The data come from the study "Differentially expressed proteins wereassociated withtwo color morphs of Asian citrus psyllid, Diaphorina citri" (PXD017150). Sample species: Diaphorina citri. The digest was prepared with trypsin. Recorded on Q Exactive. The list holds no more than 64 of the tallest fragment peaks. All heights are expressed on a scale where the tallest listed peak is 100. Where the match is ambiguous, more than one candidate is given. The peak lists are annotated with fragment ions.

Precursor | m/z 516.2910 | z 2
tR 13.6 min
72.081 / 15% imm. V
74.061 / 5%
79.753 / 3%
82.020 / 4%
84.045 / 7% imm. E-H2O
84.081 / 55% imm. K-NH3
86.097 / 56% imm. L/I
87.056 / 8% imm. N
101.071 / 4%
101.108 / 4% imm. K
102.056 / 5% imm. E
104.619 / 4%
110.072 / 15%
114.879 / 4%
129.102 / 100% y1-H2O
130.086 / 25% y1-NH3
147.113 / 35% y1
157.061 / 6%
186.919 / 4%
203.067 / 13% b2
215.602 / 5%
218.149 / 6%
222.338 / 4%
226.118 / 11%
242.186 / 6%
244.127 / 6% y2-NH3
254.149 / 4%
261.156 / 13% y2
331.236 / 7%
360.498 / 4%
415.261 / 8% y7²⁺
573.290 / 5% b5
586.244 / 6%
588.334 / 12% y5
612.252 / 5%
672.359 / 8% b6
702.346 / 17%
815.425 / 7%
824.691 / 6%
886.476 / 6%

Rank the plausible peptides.
SDLKEVVNK 0.99

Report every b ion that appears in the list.
b2, b5 and b6.